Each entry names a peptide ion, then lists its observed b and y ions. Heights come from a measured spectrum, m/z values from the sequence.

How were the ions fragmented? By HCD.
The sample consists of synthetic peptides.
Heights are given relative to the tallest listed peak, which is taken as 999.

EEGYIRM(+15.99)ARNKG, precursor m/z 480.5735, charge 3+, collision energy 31
204.134	10	y2
259.092	80	b2
424.730	130	y7^2+
474.278	20	y4
481.272	400	y8^2+
562.803	110	y9^2+
591.314	999	y10^2+
618.793	40	b10^2+
655.835	210	y11^2+
692.351	20	y6

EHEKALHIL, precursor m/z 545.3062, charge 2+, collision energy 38
132.102	36	y1
245.186	214	y2
267.109	999	b2
382.245	274	y3
396.151	274	b3
423.217	250	b7^2+
479.759	107	b8^2+
480.785	83	y8^2+
495.329	36	y4
524.246	48	b4
566.366	48	y5
595.283	95	b5
694.461	83	y6
708.367	95	b6
823.504	119	y7
845.426	155	b7

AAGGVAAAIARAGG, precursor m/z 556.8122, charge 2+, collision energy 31
143.081	100	b2
200.103	40	b3
204.098	10	y3
257.124	310	b4
356.193	290	b5
360.199	80	y4
427.230	180	b6
431.236	220	y5
498.267	90	b7
544.320	260	y6
569.304	50	b8
615.357	460	y7
682.388	20	b9
686.394	559	y8
757.432	999	y9
856.500	90	y10
909.526	20	b11
913.521	50	y11
970.543	110	y12

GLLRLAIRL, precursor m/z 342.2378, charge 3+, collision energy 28
171.113	40	b2
288.203	30	y2
371.258	619	y6^2+
401.287	60	y3
427.800	999	y7^2+
440.298	20	b4
472.324	60	y4
484.342	30	y8^2+
585.408	80	y5

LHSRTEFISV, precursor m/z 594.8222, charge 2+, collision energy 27
118.086	200	y1
205.118	949	y2
251.150	390	b2
362.690	100	b6^2+
436.225	809	b7^2+
492.767	629	b8^2+
536.283	589	b9^2+
538.280	220	y9^2+
595.331	819	b5
724.374	170	b6
871.442	999	b7
938.494	460	y8
984.526	969	b8
1071.558	170	b9

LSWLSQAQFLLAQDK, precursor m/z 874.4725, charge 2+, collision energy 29
147.113	40	y1
201.123	50	b2
262.140	140	y2
387.203	400	b3
390.198	140	y3
461.235	450	y4
500.287	70	b4
574.320	310	y5
587.319	30	b5
687.404	200	y6
715.377	30	b6
774.414	40	y13^2+
786.414	40	b7
834.472	270	y7
914.473	20	b8
962.531	260	y8
1033.568	490	y9
1061.542	40	b9
1161.626	250	y10
1174.625	20	b10
1248.658	999	y11
1361.742	270	y12
1547.822	20	y13